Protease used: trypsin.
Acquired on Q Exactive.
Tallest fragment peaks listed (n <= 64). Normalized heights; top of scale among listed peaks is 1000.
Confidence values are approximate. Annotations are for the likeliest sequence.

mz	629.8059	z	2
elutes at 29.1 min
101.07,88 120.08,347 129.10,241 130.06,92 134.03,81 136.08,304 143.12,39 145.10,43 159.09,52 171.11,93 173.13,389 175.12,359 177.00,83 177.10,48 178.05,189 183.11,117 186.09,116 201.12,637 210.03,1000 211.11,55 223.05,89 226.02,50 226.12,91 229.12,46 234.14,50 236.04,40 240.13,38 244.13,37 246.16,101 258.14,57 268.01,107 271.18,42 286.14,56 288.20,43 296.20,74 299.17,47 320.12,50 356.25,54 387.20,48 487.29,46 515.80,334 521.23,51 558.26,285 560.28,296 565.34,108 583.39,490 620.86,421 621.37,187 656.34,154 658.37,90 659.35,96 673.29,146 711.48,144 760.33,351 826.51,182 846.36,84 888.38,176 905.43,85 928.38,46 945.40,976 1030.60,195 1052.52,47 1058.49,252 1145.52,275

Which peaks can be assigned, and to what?
101.07  imm Q
136.08  imm Y
143.12  internal IG-CO
171.11  internal IG
173.13  a2
175.12  y1
183.11  b2-H2O
186.09  internal GQ
201.12  b2
240.13  internal SIG-H2O
258.14  internal SIG
296.20  b3-H2O
299.17  internal IGQ
521.23  y9-NH3++
558.26  y4
673.29  y5
760.33  y6
888.38  y7
928.38  y8-NH3
945.40  y8
1058.49  y9
1145.52  y10

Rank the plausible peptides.
ISIGQSDYGYR - 99%
Further peaks fit a co-eluting peptide: EVGFDKPVVLR, 2+, precursor 629.86. Ions: b2 229.12, b3 286.14, y2 288.20, y5 583.39, y6 711.48, y7 826.51, y9 1030.60